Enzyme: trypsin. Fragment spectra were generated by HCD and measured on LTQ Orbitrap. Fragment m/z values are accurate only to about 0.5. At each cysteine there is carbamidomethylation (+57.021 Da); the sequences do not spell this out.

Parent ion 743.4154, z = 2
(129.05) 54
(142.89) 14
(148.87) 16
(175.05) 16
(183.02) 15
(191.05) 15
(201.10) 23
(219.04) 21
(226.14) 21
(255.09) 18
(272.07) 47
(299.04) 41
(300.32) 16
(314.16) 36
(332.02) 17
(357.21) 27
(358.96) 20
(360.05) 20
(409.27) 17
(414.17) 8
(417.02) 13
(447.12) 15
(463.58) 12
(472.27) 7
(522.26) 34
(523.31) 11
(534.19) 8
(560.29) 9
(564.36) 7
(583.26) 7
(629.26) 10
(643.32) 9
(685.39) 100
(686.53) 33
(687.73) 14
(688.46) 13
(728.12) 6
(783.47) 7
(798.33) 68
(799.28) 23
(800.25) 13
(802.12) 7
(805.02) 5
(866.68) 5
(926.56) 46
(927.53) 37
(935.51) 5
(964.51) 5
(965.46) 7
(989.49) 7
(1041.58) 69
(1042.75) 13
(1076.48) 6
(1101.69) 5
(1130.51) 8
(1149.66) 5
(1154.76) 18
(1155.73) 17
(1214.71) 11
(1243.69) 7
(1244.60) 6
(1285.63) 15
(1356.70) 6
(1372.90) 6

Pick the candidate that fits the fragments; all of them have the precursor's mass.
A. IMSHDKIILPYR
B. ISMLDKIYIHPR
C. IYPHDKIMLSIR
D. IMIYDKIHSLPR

The answer is B. b and y ion matches: 5 for A, 19 for B, 3 for C and 9 for D.

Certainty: 99%
Marked peaks: y1+ (175.05) | b2-H2O+ (183.02) | b2+ (201.10) | y2-NH3+ (255.09) | y2+ (272.07) | b3-H2O+ (314.16) | b3+ (332.02) | y3+ (409.27) | y4+ (522.26) | y4+ M+1 (523.31) | b5+ (560.29) | y10++ (643.32) | y5+ (685.39) | y5+ M+1 (686.53) | b6+ (688.46) | b7-H2O+ (783.47) | y6+ (798.33) | y6+ M+1 (799.28) | y7+ (926.56) | b8+ (964.51) | y8+ (1041.58) | y8+ M+1 (1042.75) | y9+ (1154.76) | b10+ (1214.71) | y10+ (1285.63) | y11+ (1372.90)